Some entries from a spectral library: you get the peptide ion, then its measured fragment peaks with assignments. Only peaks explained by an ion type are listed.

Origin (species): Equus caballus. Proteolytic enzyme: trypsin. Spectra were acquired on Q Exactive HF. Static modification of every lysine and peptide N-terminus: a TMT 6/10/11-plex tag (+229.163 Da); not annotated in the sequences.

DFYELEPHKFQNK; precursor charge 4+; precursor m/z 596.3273
110.072:76.5 "imm. H"
120.081:31.3 "imm. F"
136.076:39.6 "imm. Y"
207.124:10.0 "PH-CO internal"
230.170:100.0 "cleaved tag"
235.119:21.5 "PH internal"
345.197:15.0 "b1"
376.275:21.8 "y1"
420.592:9.7 "y6(3+)"
452.943:16.1 "y7(3+)"
464.271:5.7 "a2"
490.319:18.7 "y2"
492.265:28.7 "b2"
561.855:27.8 "y5(2+)"
592.375:4.5 "PHK internal"
601.351:7.2 "y3-NH3"
618.378:10.2 "y3"
627.334:8.1 "a3"
630.384:18.5 "y6(2+)"
655.328:31.7 "b3"
678.911:36.8 "y7(2+)"
734.428:4.4 "y8-H2O(2+)"
756.376:12.1 "a4"
765.445:22.4 "y4"
784.371:78.9 "b4"
869.459:4.2 "a5"
897.455:22.2 "b5"
998.500:5.8 "a6"
1026.497:21.5 "b6"
Probability: 99%

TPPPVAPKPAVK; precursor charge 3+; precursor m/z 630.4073
167.118:8.3 "PP-CO internal"
169.133:4.4 "PV-CO internal"
195.113:13.9 "PP internal"
197.128:4.8 "PV internal"
230.170:100.0 "cleaved tag"
268.165:7.4 "PVA internal"
294.181:6.8 "PPV internal"
303.223:46.8 "a1"
331.218:89.6 "b1"
365.218:14.3 "PPVA internal"
376.275:25.3 "y1"
391.234:13.5 "PPPV internal"
428.270:4.5 "b2"
455.318:10.0 "PK internal"
462.271:24.7 "PPPVA internal"
475.344:9.5 "y2"
487.990:19.3 "y10(3+)"
520.341:8.9 "y11(3+)"
526.356:5.3 "APK internal"
546.381:7.8 "y3"
549.376:65.5 "y6(2+)"
584.895:33.6 "y7(2+)"
623.900:9.4 "b8(2+)"
634.429:4.4 "y8(2+)"
643.434:73.3 "y4"
682.955:37.4 "y9(2+)"
721.444:5.2 "b5"
731.481:56.4 "y10(2+)"
780.008:40.3 "y11(2+)"
792.480:9.9 "b6"
819.530:5.4 "PPVAPK internal"
1097.745:23.1 "y6"
1168.783:7.9 "y7"
1364.903:10.7 "y9"
1461.953:5.6 "y10"
Probability: 99%

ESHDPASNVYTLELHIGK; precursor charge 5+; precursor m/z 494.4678
110.072:58.7 "imm. H"
136.076:100.0 "imm. Y"
141.102:10.1 "PA-CO internal"
169.097:10.2 "PA internal"
187.144:18.1 "TL-CO internal"
215.139:17.1 "TL internal"
223.155:14.6 "LH-CO internal"
230.170:25.9 "cleaved tag"
238.118:12.2 "PAS-H2O internal"
243.134:6.4 "LE internal"
251.150:18.8 "LH internal"
256.129:7.5 "PAS internal"
292.155:11.3 "b3(2+)"
342.223:22.5 "y4(2+)"
344.181:10.8 "TLE internal"
349.668:66.2 "b4(2+)"
359.212:6.4 "b1"
362.181:4.3 "ELH-H2O internal"
370.172:9.2 "PASN internal"
376.275:13.6 "y1"
380.192:7.7 "ELH internal"
398.195:27.4 "b5(2+)"
398.765:7.1 "y5(2+)"
433.297:91.6 "y2"
433.713:35.0 "b6(2+)"
446.244:8.4 "b2"
463.287:5.0 "y6(2+)"
468.224:33.8 "b7-H2O(2+)"
477.229:13.1 "b7(2+)"
519.829:6.9 "y7(2+)"
525.246:22.7 "b8-H2O(2+)"
534.251:29.7 "b8(2+)"
546.380:60.0 "y3"
555.308:4.3 "a3"
570.352:11.9 "y8(2+)"
583.303:11.6 "b3"
583.785:7.0 "b9(2+)"
651.884:4.5 "y9(2+)"
683.439:26.5 "y4"
698.330:63.7 "b4"
796.523:5.9 "y5"
Probability: 99%

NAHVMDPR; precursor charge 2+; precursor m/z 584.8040
110.072:3.4 "imm. H"
112.087:1.8 "imm. R-NH3"
158.092:3.2 "y1-NH3"
175.119:26.8 "y1"
209.103:1.0 "AH internal"
209.140:1.1 "HV-CO internal"
230.170:8.2 "cleaved tag"
237.134:1.6 "HV internal"
254.161:3.5 "y2-H2O"
255.145:9.4 "y2-NH3"
272.171:100.0 "y2"
316.218:1.6 "a1"
344.213:7.6 "b1"
387.255:4.5 "a2"
415.250:11.5 "b2"
483.202:2.0 "HVMD internal"
524.313:6.0 "a3"
552.309:16.8 "b3"
623.382:2.6 "a4"
651.377:7.8 "b4"
782.417:3.8 "b5"
880.417:1.3 "b6-NH3"
897.444:18.0 "b6"
Probability: 99%